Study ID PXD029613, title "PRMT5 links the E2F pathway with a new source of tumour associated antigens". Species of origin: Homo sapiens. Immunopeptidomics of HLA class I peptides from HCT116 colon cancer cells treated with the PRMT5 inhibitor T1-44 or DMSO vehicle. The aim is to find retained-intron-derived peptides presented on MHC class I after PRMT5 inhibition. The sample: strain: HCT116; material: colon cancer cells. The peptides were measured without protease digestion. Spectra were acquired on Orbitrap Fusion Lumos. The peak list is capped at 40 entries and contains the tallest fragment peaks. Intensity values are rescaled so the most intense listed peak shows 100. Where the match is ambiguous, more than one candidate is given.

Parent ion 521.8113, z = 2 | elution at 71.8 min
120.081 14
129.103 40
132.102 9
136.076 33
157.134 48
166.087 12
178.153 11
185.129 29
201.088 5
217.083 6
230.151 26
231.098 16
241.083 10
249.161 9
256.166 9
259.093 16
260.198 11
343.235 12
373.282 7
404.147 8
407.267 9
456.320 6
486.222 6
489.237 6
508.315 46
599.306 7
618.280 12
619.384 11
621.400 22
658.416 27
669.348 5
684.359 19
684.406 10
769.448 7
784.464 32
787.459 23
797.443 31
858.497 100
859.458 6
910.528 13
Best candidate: ALAEGLDIKL (prob. 99%)
Mods: none | Calculated monoisotopic mass: 1041.6070 Da | Error: +1.0 ppm | Explained intensity: 37% | Bond coverage: 6 of 9 | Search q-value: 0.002 | Neutral mass: 1041.608 Da
Fragment annotation: 132.102 -> y1 | 260.198 -> y2 | 373.282 -> y3 | 658.416 -> y6 | 787.459 -> y7 | 858.497 -> y8 | 185.129 -> b2 | 256.166 -> b3 | 769.448 -> y7-H2O | 157.134 -> a2